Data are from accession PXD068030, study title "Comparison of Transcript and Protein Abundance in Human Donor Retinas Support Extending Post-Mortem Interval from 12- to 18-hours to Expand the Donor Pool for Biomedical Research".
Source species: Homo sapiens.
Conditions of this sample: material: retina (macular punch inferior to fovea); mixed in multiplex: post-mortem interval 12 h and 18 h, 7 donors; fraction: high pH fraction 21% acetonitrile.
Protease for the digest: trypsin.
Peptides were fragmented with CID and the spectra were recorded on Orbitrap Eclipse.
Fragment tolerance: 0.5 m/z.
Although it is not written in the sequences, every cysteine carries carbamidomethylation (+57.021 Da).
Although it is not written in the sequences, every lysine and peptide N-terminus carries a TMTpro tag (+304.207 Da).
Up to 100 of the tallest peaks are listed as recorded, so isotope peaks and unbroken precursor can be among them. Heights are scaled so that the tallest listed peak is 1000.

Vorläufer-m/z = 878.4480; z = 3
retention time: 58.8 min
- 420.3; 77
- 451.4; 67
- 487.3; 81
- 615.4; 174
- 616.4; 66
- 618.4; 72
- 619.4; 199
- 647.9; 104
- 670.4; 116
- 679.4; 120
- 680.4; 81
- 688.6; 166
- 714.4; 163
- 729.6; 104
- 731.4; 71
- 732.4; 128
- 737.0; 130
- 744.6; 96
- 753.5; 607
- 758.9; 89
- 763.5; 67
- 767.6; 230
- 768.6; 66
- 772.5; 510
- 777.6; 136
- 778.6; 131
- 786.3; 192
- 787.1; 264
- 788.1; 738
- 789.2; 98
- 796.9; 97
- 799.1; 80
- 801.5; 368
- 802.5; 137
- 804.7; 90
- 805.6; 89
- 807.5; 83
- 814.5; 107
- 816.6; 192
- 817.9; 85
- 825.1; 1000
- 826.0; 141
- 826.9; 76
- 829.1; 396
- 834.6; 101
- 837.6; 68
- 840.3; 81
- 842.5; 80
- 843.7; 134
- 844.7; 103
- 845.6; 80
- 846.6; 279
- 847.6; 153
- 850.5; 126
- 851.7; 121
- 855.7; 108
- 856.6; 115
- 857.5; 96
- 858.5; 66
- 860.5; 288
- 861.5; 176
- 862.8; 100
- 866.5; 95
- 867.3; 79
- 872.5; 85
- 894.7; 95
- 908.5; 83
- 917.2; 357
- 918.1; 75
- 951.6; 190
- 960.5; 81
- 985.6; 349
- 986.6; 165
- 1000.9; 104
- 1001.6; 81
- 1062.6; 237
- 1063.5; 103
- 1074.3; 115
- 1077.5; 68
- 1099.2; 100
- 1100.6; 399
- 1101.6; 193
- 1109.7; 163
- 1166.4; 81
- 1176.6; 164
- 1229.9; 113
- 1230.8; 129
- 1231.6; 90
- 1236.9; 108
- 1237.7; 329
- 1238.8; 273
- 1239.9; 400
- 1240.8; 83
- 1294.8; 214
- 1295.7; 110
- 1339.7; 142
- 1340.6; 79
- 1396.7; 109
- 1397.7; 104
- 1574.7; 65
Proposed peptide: N[Deamidated]QALNTDNYGHDLASVQALQR - 0.70 or NQALN[Deamidated]TDNYGHDLASVQALQR - 0.20
Protein: Spectrin alpha chain, non-erythrocytic 1 (SPTAN1, Q13813); Position in protein: 1253-1273; Species: Homo sapiens
Fragment ions for the first candidate: 487.3 y4; 615.4 y5; 801.5 y7; 872.5 y8; 985.6 y9; 1100.6 y10; 1237.7 y11; 1294.8 y12; 647.9 y12++; 729.6 y13++; 894.7 y16++; 420.3 b1; 846.6 b5; 1062.6 b7; 1176.6 b8; 1339.7 b9; 1396.7 b10; 767.6 b11++; 825.1 b12++; 917.2 b14++; 960.5 b15++; 1074.3 b17++; 1109.7 b18++; 1166.4 b19++; 619.4 b3 or y11++; 714.4 y6 or b4-H2O; 951.6 y17++ or b15-H2O++; 616.4 y5 isotope; 802.5 y7 isotope; 847.6 b5 isotope; 986.6 y9 isotope; 1063.5 b7 isotope; 1101.6 y10 isotope; 1238.8 y11 isotope; 1295.7 y12 isotope; 1340.6 b9 isotope; 1397.7 b10 isotope